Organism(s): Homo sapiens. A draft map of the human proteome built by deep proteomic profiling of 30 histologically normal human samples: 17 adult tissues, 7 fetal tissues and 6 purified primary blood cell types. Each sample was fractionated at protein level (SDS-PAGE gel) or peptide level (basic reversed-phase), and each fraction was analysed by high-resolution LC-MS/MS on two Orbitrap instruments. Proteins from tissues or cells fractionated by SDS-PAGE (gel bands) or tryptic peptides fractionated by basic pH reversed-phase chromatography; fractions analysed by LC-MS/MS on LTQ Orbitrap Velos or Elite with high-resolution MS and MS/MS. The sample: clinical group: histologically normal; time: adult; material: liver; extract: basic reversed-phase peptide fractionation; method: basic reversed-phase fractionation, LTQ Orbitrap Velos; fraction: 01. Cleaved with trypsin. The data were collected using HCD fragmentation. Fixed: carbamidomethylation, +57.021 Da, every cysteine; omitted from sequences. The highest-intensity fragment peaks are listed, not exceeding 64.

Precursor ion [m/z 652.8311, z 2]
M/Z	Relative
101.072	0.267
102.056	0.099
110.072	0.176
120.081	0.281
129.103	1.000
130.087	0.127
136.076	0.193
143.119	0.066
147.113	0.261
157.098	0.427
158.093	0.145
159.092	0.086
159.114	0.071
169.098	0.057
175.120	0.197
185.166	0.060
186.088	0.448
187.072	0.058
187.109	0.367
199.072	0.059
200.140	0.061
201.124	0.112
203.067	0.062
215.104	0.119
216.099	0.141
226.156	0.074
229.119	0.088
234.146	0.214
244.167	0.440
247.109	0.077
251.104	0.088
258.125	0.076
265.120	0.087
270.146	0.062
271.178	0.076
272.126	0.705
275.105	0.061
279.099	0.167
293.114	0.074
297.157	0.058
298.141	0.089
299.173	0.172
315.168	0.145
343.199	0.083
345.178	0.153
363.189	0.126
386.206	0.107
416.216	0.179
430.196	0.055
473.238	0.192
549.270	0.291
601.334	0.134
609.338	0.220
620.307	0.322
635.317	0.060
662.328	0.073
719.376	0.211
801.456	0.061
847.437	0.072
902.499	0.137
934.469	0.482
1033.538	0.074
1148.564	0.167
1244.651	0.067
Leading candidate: GVDVSQVAWQ[+0.9840]SK (99%)
Formula: C57H89N15O20
Calculated monoisotopic mass: 1303.6408 Da
Source protein: Ketohexokinase (KHK, P50053)
Taxon: Homo sapiens
Observed mass: 1303.648 Da
Peak assignments: y1 (147.113); y2 (234.146); y3 (363.189); y4 (549.270); y5 (620.307); y6 (719.376); y7 (847.437); y8 (934.469); y9 (1033.538); y10 (1148.564); b2 (157.098); b3 (272.126); y1-NH3 (130.087); y3-H2O (345.178); a2 (129.103); int VS-CO (159.114); int VS-H2O (169.098); int VS (187.109); int VD (215.104); int SQ (216.099); int AW (258.125); int VSQ-H2O (297.157); int QVA (299.173); int VSQ (315.168); int SQVA (386.206); int DVSQ (430.196); immonium Q (101.072); immonium W (159.092)